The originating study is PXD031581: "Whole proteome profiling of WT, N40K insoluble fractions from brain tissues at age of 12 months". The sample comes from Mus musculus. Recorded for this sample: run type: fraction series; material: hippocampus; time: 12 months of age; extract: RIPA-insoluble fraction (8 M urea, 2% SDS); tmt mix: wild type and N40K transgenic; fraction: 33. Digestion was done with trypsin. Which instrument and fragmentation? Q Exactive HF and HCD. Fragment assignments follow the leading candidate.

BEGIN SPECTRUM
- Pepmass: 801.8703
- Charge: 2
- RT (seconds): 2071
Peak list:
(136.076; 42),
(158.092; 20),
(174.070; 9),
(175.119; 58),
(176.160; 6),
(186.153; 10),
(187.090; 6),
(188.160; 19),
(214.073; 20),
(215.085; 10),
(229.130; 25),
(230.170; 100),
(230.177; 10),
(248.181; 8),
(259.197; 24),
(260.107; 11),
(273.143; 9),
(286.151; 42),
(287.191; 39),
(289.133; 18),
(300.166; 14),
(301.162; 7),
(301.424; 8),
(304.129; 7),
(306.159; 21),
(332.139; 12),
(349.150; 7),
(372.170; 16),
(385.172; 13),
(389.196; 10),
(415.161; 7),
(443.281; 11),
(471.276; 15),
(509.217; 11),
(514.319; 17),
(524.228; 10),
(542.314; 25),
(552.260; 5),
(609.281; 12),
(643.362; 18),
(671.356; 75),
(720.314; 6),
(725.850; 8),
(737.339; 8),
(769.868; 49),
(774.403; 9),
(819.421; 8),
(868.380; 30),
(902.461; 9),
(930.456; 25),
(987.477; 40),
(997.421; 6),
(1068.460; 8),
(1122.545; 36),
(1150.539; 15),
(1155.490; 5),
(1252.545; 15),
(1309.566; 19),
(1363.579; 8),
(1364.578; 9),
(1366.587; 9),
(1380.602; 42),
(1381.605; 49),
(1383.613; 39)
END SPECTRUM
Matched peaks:
175.119,y1
306.159,y2
287.191,b1
471.276,b3
542.314,b4
671.356,b5
930.456,b7
987.477,b8
1150.539,b9
158.092,y1-NH3
289.133,y2-NH3
389.196,y3-CH4SO
552.260,y4-CH4SO
609.281,y5-CH4SO
737.339,y6-CH4SO
868.380,y7-CH4SO
997.421,y8-CH4SO
1068.460,y9-CH4SO
1155.490,y10-CH4SO
1252.545,y11-CH4SO
259.197,a1
443.281,a3
514.319,a4
643.362,a5
902.461,a7
1122.545,a9
769.868,precursor-CH4SO^2
349.150,int(QGY)
385.172,int(PSAE)
136.076,immonium Y
230.170,cleaved tag
Suggested sequence: [+229.1629]-GPSAEMQGYM[+15.9949]MR, 98%
Chemical formula: C63[13C]4H108N17[15N]O21S3 | Calculated monoisotopic mass: 1601.7203 Da | Precursor mass error: +3.6 ppm | Intensity explained: 62% | Bonds covered: 9 of 11 | Protein match: Ras/Rap GTPase-activating protein SynGAP (Syngap1, F6SEU4) | Residues: 750-761 | Organism: Mus musculus